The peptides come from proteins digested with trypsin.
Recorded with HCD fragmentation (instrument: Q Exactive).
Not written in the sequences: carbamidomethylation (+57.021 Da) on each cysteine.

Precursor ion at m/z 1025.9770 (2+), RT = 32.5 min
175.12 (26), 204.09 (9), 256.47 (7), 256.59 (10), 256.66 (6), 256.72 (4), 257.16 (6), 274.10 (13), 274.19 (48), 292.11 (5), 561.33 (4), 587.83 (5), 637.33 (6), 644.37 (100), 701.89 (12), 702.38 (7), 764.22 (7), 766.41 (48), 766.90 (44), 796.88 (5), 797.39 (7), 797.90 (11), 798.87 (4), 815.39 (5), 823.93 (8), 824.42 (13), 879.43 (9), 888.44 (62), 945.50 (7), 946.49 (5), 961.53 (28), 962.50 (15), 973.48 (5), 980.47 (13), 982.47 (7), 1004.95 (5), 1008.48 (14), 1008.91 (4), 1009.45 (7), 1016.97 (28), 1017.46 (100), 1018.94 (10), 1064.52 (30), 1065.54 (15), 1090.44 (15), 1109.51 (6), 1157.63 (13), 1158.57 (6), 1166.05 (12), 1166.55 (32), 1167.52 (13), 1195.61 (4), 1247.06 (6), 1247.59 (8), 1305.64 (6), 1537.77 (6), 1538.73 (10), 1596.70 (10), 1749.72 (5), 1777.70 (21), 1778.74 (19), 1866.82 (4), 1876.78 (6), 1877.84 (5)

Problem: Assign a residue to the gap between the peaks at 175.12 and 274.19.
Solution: The gap amounts to 99.07; the matching residue is valine (V) at residue mass 99.07.

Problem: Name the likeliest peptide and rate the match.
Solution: CDEDEDIGRPQVFSEVR (99%)

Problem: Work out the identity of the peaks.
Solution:
- 644.37: y11++
- 1017.46: parent-NH3++
- 888.44: y15++
- 766.41: y13++
- 274.19: y2
- 961.53: y8
- 1016.97: parent-H2O++
- 175.12: y1
- 1090.44: b9
- 1157.63: y10-NH3
- 701.89: y12++
- 879.43: y15-H2O++
- 823.93: y14++
- 764.22: b6
- 637.33: y5
- 257.16: y2-NH3
- 587.83: y10++
- 815.39: y14-NH3++

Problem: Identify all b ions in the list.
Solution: b6 and b9.

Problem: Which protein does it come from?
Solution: Cation-independent mannose-6-phosphate receptor (IGF2R, P11717), residues 1957 to 1973.

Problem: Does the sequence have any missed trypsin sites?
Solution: None present.

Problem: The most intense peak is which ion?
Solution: m/z 644.37 is labelled y11++, which refers to the last 11 residues (IGRPQVFSEVR), charge 2+.